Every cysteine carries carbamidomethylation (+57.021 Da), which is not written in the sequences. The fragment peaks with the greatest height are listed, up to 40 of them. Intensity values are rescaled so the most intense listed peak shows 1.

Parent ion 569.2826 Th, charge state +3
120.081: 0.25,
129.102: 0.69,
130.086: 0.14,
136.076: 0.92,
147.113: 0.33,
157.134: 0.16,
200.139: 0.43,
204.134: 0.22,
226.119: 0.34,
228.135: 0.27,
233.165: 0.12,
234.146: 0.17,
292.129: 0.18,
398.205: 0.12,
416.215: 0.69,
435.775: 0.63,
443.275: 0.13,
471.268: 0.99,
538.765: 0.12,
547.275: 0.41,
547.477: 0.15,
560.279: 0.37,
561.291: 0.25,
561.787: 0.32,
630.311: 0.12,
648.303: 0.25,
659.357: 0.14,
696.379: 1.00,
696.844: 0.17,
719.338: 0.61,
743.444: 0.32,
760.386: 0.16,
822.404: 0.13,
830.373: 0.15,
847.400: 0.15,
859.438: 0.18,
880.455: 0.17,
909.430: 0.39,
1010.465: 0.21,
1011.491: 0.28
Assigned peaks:
147.113 y1 +K
204.134 y2 +G
416.215 y4 +PD
648.303 y6 +TM
719.338 y7 +A
847.400 y8 +Q
1010.465 y9 +Y
471.268 b4
696.379 b6 +PQ
859.438 b7 +Y
129.102 y1-H2O
130.086 y1-NH3
398.205 y4-H2O
830.373 y8-NH3
443.275 a4
226.119 int(PQ)
292.129 int(QY)
136.076 Y immonium
Sequence: RNSLPQYQATMPDGK [0.99]
Modified residues: none
Calculated monoisotopic mass: 1704.8254 Da
Precursor error: +0.4 ppm
Cleavages seen: 8 of 14
Organism: Homo sapiens
Measured neutral mass: 1704.826 Da

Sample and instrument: The sample was sourced from Homo sapiens. Recorded for this sample: strain: U2OS; treatment: untreated; time: 0 h; extract: His10-SUMO-2 conjugate purification (denaturing). Proteins were digested with trypsin. Ions fragmented via HCD.